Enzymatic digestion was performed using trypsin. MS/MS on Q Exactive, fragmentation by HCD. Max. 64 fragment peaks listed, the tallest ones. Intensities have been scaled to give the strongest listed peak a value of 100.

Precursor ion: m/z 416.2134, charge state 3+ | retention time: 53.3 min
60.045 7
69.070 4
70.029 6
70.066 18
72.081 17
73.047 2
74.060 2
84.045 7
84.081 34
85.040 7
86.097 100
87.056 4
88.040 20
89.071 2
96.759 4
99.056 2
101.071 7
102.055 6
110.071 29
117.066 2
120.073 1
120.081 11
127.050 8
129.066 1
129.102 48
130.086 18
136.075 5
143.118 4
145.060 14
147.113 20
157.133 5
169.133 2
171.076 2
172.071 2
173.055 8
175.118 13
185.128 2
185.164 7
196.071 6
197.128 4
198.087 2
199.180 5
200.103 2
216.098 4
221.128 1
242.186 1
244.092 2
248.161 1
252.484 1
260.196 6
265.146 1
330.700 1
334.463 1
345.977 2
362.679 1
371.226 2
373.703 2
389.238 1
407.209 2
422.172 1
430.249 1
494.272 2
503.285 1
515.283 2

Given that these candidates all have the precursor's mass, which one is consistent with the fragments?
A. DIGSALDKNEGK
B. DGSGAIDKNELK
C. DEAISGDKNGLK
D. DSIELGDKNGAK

The answer is DGSGAIDKNELK, option B. b and y ions matched: 2 for A, 9 for B, 3 for C and 2 for D.

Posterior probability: 99%
Identified fragments:
y1: 147.113
y1^2: 74.060
y2: 260.196
y3: 389.238
y4: 503.285
y6^2: 373.703
y7^2: 430.249
y9^2: 494.272
b2: 173.055
y1-H2O: 129.102
y1-NH3: 130.086
y2-H2O: 242.186
y3-H2O: 371.226
a1: 88.040
a2: 145.060
internal SGA-H2O: 198.087
internal SGA: 216.098
immonium S: 60.045
immonium E-H2O: 84.045
immonium K-NH3: 84.081
immonium L/I: 86.097
immonium N: 87.056
immonium E: 102.055